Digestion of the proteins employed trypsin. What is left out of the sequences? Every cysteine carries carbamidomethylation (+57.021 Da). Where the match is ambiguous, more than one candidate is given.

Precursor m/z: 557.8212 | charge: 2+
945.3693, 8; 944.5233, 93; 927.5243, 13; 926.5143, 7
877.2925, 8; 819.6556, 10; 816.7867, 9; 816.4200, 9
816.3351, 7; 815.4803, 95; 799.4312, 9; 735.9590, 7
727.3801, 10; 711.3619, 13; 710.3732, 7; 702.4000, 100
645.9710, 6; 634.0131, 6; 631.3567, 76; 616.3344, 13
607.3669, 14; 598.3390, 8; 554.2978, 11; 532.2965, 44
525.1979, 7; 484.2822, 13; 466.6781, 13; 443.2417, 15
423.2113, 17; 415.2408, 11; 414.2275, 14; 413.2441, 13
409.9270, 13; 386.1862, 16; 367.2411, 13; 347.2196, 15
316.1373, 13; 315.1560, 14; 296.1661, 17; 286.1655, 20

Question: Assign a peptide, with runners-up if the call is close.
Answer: AVELAVWQAK, confident

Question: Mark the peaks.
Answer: 386.19 = int. WQA, 413.24 = b4, 484.28 = b5, 532.30 = y4, 631.36 = y5, 702.40 = y6, 815.48 = y7, 926.51 = y8-H2O, 944.52 = y8

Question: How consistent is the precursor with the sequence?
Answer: We calculate m/z 557.8164, so the error is +8.6 ppm.

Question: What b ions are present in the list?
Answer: b4 and b5.